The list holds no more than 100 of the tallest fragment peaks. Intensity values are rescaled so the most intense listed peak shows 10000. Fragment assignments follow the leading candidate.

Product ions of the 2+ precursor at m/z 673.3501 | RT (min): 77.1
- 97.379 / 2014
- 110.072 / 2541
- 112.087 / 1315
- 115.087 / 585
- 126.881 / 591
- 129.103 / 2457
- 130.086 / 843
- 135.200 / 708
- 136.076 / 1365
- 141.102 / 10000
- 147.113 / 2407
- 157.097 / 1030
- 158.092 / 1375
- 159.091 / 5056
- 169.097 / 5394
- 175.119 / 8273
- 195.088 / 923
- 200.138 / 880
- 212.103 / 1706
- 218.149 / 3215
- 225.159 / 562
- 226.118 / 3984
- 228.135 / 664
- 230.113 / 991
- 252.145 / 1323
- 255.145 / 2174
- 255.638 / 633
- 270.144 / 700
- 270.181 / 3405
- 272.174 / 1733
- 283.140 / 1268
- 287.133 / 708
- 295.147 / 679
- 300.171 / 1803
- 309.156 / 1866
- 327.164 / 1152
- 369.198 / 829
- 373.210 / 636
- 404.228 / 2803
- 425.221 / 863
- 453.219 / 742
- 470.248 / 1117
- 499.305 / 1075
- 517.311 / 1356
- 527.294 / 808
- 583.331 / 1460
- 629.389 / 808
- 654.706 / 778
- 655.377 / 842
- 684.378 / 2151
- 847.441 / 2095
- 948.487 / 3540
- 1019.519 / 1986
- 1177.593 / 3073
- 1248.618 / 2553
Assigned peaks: 175.12 -> y1 | 369.20 -> y3 | 470.25 -> y4 | 583.33 -> y5 | 684.38 -> y6 | 847.44 -> y7 | 948.49 -> y8 | 1019.52 -> y9 | 1177.59 -> y11 | 169.10 -> b2 | 226.12 -> b3 | 327.16 -> b4 | 158.09 -> y1-17 | 295.15 -> y2-17 | 453.22 -> y4-17 | 309.16 -> b4-18 | 141.10 -> a2 | 195.09 -> int GH | 212.10 -> int AGT-18 | 230.11 -> int AGT | 373.21 -> int TLTG | 110.07 -> imm. H | 112.09 -> imm. R-17 | 136.08 -> imm. Y
Best match: PAGTATYTLTGHR (very high, 99%)
Modified residues: none
Calculated mass: 1344.6786 Da
Mass error: +5.2 ppm
Cleavages seen: 10 of 12
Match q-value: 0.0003
Protein's organism: Chlamydomonas reinhardtii
Precursor neutral mass: 1344.686 Da
Stretches of unproven order: P1-A2, G11-H12

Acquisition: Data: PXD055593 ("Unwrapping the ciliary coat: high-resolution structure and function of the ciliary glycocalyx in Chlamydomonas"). The biological source of the sample is Chlamydomonas reinhardtii. The sample: strain: M32; genotype: wild type; material: isolated cilia. The peptides come from proteins digested with trypsin. MS/MS on Q Exactive HF, fragmentation by HCD.